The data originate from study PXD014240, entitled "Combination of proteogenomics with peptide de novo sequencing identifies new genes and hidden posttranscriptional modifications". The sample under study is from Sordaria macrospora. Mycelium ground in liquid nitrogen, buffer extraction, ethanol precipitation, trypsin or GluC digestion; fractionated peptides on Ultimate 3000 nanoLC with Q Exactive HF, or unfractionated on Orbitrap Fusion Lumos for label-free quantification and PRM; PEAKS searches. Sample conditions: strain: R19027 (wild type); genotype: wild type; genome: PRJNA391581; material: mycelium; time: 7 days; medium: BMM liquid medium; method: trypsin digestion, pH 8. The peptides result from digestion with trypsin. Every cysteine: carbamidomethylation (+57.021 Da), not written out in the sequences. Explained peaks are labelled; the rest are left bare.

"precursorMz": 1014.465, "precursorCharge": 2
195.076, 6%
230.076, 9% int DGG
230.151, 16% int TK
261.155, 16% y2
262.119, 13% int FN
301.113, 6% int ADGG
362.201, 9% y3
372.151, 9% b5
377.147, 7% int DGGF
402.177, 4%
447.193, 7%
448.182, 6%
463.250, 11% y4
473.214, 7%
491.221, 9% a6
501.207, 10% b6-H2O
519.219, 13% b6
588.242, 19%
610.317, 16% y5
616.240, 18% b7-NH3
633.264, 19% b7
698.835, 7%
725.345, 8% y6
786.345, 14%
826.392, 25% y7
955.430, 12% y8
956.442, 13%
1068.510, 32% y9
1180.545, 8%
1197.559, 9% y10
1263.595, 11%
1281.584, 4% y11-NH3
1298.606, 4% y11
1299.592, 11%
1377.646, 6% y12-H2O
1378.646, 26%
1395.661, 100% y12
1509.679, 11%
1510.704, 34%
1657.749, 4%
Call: AADGGFNPTELETDFTTKN
Certainty: confident
PTMs: none | Molecular formula: C87H130N22O34 | Bond coverage: 13 of 18 | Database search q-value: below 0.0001 | Protein: DUF7871 domain-containing protein (SMACR_00721, A0A8S9A3T3) | Protein's organism: Sordaria macrospora | Stretches of unproven order: A1-G5, K18-N19